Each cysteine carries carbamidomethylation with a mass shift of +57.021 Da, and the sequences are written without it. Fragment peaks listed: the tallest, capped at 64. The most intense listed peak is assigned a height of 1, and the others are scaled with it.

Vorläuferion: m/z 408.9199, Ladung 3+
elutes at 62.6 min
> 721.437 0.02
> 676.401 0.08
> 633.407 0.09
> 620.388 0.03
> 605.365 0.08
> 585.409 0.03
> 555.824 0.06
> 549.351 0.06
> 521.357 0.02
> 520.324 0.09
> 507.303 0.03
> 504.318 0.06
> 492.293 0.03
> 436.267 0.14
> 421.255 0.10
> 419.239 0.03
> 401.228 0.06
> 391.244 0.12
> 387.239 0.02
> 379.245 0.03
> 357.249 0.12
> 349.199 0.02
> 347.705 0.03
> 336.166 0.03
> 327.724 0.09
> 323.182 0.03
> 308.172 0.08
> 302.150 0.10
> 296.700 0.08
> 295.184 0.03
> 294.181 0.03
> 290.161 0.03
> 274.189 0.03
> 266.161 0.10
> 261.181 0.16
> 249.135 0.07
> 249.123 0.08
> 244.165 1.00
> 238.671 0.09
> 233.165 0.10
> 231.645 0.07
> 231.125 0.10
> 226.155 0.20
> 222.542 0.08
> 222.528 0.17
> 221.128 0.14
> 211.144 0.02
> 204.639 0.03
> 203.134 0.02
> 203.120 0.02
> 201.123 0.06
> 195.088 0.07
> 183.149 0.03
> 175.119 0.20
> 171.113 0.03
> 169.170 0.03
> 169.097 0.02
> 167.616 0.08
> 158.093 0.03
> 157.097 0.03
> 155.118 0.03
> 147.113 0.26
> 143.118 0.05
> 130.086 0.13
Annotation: 244.165 = y2, 147.113 = y1, 226.155 = y2-H2O, 221.128 = internal TF-CO, 436.267 = b4, 130.086 = y1-NH3, 357.249 = y3, 266.161 = b2, 421.255 = internal HGLL, 308.172 = internal HGL, 676.401 = y6, 605.365 = y5, 249.123 = internal TF, 195.088 = internal HG, 249.135 = b2-NH3, 549.351 = b5, 504.318 = y4, 143.118 = internal GL-CO, 183.149 = internal IP-CO, 620.388 = b6, 323.182 = b3, 171.113 = internal GL, 295.184 = a3, 419.239 = b4-NH3, 294.181 = y5-H2O++, 211.144 = internal IP, 721.437 = b7, 521.357 = a5
Proposed sequence: KHGLLATFIPK (prob. 0.99)
Monoisotopic mass: 1223.7390 Da
Precursor mass error: -0.9 ppm
Intensity explained: 58%
Bonds covered: 9 of 10
Residues whose order the peaks leave open: K1-H2

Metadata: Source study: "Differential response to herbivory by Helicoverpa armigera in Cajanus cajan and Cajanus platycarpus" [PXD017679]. The biological material was derived from Cajanus cajan. Experimental condition: material: leaf. The enzyme used for digestion was trypsin. The measurements were made on Q Exactive HF.